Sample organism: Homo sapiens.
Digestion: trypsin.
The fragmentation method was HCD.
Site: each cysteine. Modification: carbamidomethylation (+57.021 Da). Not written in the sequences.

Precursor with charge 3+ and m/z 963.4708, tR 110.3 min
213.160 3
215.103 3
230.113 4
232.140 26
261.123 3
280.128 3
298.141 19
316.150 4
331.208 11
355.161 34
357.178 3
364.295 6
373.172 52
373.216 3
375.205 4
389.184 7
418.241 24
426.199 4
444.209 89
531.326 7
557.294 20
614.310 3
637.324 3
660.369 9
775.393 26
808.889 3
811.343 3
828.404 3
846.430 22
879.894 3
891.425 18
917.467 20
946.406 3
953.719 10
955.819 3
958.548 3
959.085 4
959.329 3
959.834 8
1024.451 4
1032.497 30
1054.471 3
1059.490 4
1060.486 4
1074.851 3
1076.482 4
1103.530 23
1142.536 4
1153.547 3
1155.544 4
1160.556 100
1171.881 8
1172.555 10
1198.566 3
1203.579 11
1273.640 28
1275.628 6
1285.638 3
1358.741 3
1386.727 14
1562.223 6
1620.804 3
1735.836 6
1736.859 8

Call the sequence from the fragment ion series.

With a charge of 3+, the precursor at m/z 963.4708 amounts to 2887.391 Da as a neutral molecule.

Beginning at water plus a proton (19.018), read the y ions from the C-terminus:
y2 232.140: +213.122 = a gap consistent with G + R, or N + V
y3 331.208: +99.068 = V
y4 418.241: +87.033 = S
y5 531.326: +113.085 = L/I
y6 660.369: +129.043 = E
y7 775.393: +115.024 = D
y8 846.430: +71.037 = A
y9 917.467: +71.037 = A
y10 1032.497: +115.030 = D
y11 1103.530: +71.033 = A
y12 1160.556: +57.026 = G
y13 1273.640: +113.084 = L/I
y14 1386.727: +113.087 = L/I
y ion 1735.836: +349.109 = an unread stretch
Remainder from the last y ion to MH+: 1152.56 = an unread stretch

With a proton (1.007) as the starting point, the b ladder from the N-terminus reads:
b2 215.103: +214.096 = a gap consistent with D + V
b3 316.150: +101.047 = T
b4 373.172: +57.022 = G
b5 444.209: +71.037 = A
b6 557.294: +113.085 = L/I
b7 614.310: +57.016 = G
b9 891.425: +277.115 = a gap consistent with N + Y
b10 1054.471: +163.046 = Y
b11 1153.547: +99.076 = V

Combined: [214.096]TGALG[277.115]YV[349.109]LLGADAADELSV[213.122]. These steps give only the mass of each gap. Leu and Ile weigh the same, so both are written L.

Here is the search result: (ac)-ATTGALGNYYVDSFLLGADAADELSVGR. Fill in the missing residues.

(ac)-AT weighs 214.095, for the gap of 214.096.
NY weighs 277.106, for the gap of 277.115.
DSF weighs 349.127, for the gap of 349.109.
GR weighs 213.123, for the gap of 213.122.
The whole peptide comes to 2887.388 Da, against 2887.391 measured.

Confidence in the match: confident
Fragment matches: b2 (215.103); internal TGA (230.113); y2 (232.140); b3-H2O (298.141); b3 (316.150); y3 (331.208); b4-H2O (355.161); internal LGAD (357.178); b4 (373.172); y4 (418.241); b5-H2O (426.199); b5 (444.209); y5 (531.326); b6 (557.294); b7 (614.310); y13²⁺ (637.324); y6 (660.369); y7 (775.393); y8 (846.430); b9 (891.425); y9 (917.467); y10 (1032.497); b10 (1054.471); y11 (1103.530); y12-H2O (1142.536); b11 (1153.547); y12 (1160.556); y13 (1273.640); y14 (1386.727); y16 (1620.804); y17 (1735.836)